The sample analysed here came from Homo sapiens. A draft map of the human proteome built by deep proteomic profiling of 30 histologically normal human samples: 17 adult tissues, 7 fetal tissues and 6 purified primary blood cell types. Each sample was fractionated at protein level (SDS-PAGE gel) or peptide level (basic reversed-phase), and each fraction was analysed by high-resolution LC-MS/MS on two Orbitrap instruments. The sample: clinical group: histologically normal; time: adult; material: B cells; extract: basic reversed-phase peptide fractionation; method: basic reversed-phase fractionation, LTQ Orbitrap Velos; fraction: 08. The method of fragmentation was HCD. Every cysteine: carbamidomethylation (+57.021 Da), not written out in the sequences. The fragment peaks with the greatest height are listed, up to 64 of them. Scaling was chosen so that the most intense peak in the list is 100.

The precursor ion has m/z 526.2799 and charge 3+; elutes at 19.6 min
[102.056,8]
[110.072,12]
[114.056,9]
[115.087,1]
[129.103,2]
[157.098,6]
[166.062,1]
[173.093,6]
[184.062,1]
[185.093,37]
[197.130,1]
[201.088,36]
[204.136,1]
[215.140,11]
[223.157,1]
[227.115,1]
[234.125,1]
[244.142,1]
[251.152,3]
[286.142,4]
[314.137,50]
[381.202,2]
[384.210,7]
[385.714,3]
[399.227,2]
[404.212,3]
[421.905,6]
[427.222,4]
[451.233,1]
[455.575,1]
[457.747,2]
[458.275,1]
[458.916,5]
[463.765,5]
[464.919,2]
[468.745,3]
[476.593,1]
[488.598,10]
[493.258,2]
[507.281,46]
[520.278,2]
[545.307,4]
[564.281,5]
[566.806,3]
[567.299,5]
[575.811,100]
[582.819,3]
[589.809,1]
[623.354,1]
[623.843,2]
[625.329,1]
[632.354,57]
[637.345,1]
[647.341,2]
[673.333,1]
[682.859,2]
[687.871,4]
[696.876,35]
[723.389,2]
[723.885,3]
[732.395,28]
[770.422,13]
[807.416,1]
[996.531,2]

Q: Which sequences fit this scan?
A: [+42.0106]-AAEIHSRPQSSRPV (99%)

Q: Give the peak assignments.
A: y10(2+) at 575.811, y11(2+) at 632.354, b3 at 314.137, y9(2+) at 507.281, b2 at 185.093, int. AE at 201.088, y12(2+) at 696.876, y13(2+) at 732.395, y7 at 770.422, H immonium at 110.072, y2 at 215.140, y13(3+) at 488.598, b1 at 114.056, E immonium at 102.056, y11(3+) at 421.905, a2 at 157.098, int. AE-CO at 173.093, y10-NH3(2+) at 567.299, y8(2+) at 463.765, b5 at 564.281, y12-H2O(2+) at 687.871, a3 at 286.142, b4 at 427.222, y5 at 545.307, y7(2+) at 385.714, y10-H2O(2+) at 566.806, y13-NH3(2+) at 723.885, b7(2+) at 404.212, int. IH at 251.152, y11-NH3(2+) at 623.843, precursor-H2O(3+) at 520.278, y12(3+) at 464.919, int. HSR at 381.202, y9-NH3 at 996.531, y13-H2O(2+) at 723.389, a4 at 399.227, int. AEIH at 451.233, int. IH-CO at 223.157, b12-NH3(2+) at 673.333, y2-H2O at 197.130, int. SR at 244.142, b7 at 807.416, y11-H2O(2+) at 623.354, y4 at 458.275